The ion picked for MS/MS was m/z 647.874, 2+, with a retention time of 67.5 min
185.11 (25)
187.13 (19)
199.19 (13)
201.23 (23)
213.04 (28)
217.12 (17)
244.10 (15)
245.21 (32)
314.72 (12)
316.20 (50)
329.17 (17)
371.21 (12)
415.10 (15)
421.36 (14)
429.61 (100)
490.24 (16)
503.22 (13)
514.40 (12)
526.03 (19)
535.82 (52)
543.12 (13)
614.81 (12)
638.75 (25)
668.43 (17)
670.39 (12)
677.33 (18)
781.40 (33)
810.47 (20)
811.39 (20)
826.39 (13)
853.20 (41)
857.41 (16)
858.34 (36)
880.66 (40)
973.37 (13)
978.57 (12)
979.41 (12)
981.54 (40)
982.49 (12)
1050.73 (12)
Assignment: DEAVVLHLTLGK (confidence 98%)
Chemical formula: C58H99N15O18
Theoretical neutral mass: 1293.7293 Da
Matched intensity: 33%
Cleavages seen: 6 of 11
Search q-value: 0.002
Organism: Mus musculus
Precursor neutral mass: 1293.733 Da
Order not fixed by the main ion series: D1-E2, H7-T9, L10-K12
Assignments:
185.11 (25) [unassigned]
187.13 (19) [y2-NH3]
199.19 (13) [unassigned]
201.23 (23) [unassigned]
213.04 (28) [unassigned]
217.12 (17) [a2]
244.10 (15) [unassigned]
245.21 (32) [b2]
314.72 (12) [unassigned]
316.20 (50) [b3]
329.17 (17) [unassigned]
371.21 (12) [unassigned]
415.10 (15) [b4]
421.36 (14) [unassigned]
429.61 (100) [unassigned]
490.24 (16) [unassigned]
503.22 (13) [unassigned]
514.40 (12) [b5 or y5-NH3]
526.03 (19) [y10++]
535.82 (52) [unassigned]
543.12 (13) [unassigned]
614.81 (12) [unassigned]
638.75 (25) [parent-H2O++]
668.43 (17) [y6]
670.39 (12) [unassigned]
677.33 (18) [unassigned]
781.40 (33) [y7]
810.47 (20) [unassigned]
811.39 (20) [unassigned]
826.39 (13) [unassigned]
853.20 (41) [unassigned]
857.41 (16) [unassigned]
858.34 (36) [unassigned]
880.66 (40) [y8]
973.37 (13) [unassigned]
978.57 (12) [b9]
979.41 (12) [unassigned]
981.54 (40) [unassigned]
982.49 (12) [unassigned]
1050.73 (12) [y10]

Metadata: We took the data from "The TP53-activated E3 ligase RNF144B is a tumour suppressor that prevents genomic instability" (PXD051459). Species: Mus musculus. Sample conditions: material: oncogene-expressing (E1A, HRas G12V) mouse embryonic fibroblasts; genotype: Rnf144b knockdown (shRNA); medium: DMEM with 10% FBS. Cleavage enzyme: trypsin. Tandem mass spectra were obtained on Orbitrap Eclipse by means of HCD fragmentation. MS2 resolution: low (0.5 m/z tolerance).